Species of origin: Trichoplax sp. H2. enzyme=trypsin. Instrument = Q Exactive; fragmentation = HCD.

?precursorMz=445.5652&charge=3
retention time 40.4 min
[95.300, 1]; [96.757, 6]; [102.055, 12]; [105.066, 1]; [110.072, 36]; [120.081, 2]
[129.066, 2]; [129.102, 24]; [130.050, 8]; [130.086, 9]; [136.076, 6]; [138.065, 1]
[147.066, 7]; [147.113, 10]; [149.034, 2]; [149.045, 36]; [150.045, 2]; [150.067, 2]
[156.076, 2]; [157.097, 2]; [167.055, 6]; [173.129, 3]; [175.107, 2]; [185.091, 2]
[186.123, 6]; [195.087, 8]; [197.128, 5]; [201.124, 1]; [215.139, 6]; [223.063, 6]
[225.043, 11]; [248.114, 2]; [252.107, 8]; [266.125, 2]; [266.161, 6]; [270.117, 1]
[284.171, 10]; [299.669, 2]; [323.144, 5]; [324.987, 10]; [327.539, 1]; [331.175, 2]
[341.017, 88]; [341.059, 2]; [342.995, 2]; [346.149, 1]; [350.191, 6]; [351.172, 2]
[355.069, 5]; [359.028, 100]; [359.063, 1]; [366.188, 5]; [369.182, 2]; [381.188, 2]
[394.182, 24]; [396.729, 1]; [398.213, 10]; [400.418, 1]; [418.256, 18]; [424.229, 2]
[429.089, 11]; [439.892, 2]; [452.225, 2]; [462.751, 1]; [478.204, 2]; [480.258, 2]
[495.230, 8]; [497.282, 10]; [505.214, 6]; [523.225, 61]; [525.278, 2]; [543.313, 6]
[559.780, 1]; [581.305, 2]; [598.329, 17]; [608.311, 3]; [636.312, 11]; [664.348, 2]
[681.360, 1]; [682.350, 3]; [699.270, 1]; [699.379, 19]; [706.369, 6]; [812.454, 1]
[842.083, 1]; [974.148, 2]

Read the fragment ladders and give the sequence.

Precursor record: m/z 445.5652 | charge 3+ | neutral mass 1333.674 Da.

Here is the y series, read from the C-terminus and starting from water plus a proton (19.018):
y1 147.113: +128.095 = K
y2 284.171: +137.058 = H
y3 398.213: +114.042 = N
y4 497.282: +99.069 = V
y5 598.329: +101.047 = T
y6 699.379: +101.050 = T
y7 812.454: +113.075 = L/I
Difference between MH+ and the last y ion: 522.23 = a gap that this step does not resolve

From the N-terminus, the b series, with one proton (1.007) as its origin:
b2 195.087: +194.080 = a gap, perhaps G + H
b3 266.125: +71.038 = A
b4 323.144: +57.019 = G
b5 394.182: +71.038 = A
b6 523.225: +129.043 = E
b7 636.312: +113.087 = L/I

Partial sequence: [194.080 Da]AGAELTTVNHK. Each L may be isoleucine.

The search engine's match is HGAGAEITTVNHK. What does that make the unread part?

194.080 Da is HG, whose residues add up to 194.080.
The whole peptide comes to 1333.674 Da, against 1333.674 measured.

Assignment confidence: 0.99
Ions assigned: b6 at 523.225, immonium H at 110.072, y1-H2O at 129.102, b5 at 394.182, y6 at 699.379, y5 at 598.329, immonium E at 102.055, b7 at 636.312, y2 at 284.171, y1 at 147.113, y4 at 497.282, y3 at 398.213, y1-NH3 at 130.086, b2 at 195.087, a6 at 495.230, y6^2+ at 350.191, b6-H2O at 505.214, y2-H2O at 266.161, a5 at 366.188, b4 at 323.144, a7 at 608.311, y6-NH3 at 682.350, b3 at 266.125, b8^2+ at 369.182, b3-H2O at 248.114, prec-NH3^3+ at 439.892, y3-NH3 at 381.188, y5^2+ at 299.669, y4-NH3 at 480.258, y5-NH3 at 581.305, TVNH internal at 452.225, y7 at 812.454, y6-H2O at 681.360